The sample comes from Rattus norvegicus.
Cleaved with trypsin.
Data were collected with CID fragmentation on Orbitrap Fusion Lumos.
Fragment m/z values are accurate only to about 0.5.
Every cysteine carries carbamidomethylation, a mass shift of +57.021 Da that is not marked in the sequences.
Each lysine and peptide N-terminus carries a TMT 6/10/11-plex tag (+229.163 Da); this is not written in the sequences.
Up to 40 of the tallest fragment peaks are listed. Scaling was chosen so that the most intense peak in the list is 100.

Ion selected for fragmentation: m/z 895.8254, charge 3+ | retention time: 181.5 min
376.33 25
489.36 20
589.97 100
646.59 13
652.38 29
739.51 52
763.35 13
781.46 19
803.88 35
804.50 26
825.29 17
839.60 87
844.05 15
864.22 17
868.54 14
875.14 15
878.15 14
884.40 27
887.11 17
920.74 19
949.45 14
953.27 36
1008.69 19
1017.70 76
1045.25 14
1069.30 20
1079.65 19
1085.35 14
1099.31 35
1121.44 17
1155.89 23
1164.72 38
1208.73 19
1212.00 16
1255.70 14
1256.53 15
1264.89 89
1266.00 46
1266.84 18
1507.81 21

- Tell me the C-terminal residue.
  That is lysine (K).

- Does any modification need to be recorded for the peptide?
  None to report.

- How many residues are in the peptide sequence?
  It contains 18 residues.

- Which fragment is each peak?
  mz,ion
376.33,y1 +K
489.36,y2 +L
652.38,y3 +Y
781.46,y4 +E
1079.65,y7 +ALN
1208.73,y8 +E
1507.81,y11 +LGE
1121.44,y16(2+)
1164.72,y17(2+) +S
589.97,b7(2+)
646.59,b8(2+) +L
739.51,b10(2+) +GE
803.88,b11(2+) +E
839.60,b12(2+) +A
953.27,b14(2+) +LN
1017.70,b15(2+) +E
1099.31,b16(2+) +Y
887.11,b13-H2O(2+)
1008.69,y6 or b15-H2O(2+)
1155.89,b17(2+) or y17-H2O(2+)

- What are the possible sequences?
  1. QSGFGKDLGEEALNEYLK | near certain, 99%

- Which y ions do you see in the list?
  y1, y2, y3, y4, y7, y8, y11, y16 and y17.

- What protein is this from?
  10-formyltetrahydrofolate dehydrogenase (Aldh1l2, A0A8I5ZRH3), residues 898 to 915.

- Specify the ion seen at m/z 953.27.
  The identity of the m/z 953.27 peak is b14(2+): the first 14 residues (QSGFGKDLGEEALN), charge 2+.